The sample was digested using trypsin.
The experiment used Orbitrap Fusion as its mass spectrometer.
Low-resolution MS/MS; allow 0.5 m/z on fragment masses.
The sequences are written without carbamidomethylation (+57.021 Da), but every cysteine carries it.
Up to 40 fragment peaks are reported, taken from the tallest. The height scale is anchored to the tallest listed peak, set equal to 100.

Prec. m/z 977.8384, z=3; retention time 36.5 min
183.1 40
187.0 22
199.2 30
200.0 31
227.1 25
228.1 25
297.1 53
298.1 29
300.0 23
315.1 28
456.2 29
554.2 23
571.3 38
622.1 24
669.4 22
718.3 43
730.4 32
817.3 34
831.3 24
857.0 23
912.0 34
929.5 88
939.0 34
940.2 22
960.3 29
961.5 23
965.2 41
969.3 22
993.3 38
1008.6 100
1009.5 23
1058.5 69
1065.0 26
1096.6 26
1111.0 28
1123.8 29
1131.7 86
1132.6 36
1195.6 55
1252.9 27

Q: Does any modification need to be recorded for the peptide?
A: None to report.

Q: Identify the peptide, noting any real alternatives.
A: VTNLNQFVSNELLHQSFEIFGPIER
Probability: 99%

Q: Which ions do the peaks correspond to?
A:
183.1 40 b2-H2O
187.0 22 unknown
199.2 30 unknown
200.0 31 unknown
227.1 25 unknown
228.1 25 unknown
297.1 53 b3-H2O
298.1 29 unknown
300.0 23 unknown
315.1 28 b3
456.2 29 unknown
554.2 23 y5-NH3 or y9^2+
571.3 38 y5
622.1 24 unknown
669.4 22 unknown
718.3 43 y6
730.4 32 y12^2+
817.3 34 b7
831.3 24 y7
857.0 23 unknown
912.0 34 unknown
929.5 88 unknown
939.0 34 unknown
940.2 22 unknown
960.3 29 y8
961.5 23 unknown
965.2 41 y16^2+
969.3 22 unknown
993.3 38 unknown
1008.6 100 y17^2+
1009.5 23 unknown
1058.5 69 y18^2+
1065.0 26 unknown
1096.6 26 unknown
1111.0 28 unknown
1123.8 29 unknown
1131.7 86 y19^2+
1132.6 36 unknown
1195.6 55 y20^2+
1252.9 27 y21^2+

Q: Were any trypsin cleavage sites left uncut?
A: No missed cleavages.

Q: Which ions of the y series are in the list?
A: y5, y6, y7, y8, y12, y16, y17, y18, y19, y20 and y21.

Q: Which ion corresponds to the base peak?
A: The ion observed at m/z 1008.6 is y17^2+. It represents the last 17 residues (SNELLHQSFEIFGPIER), charge 2+.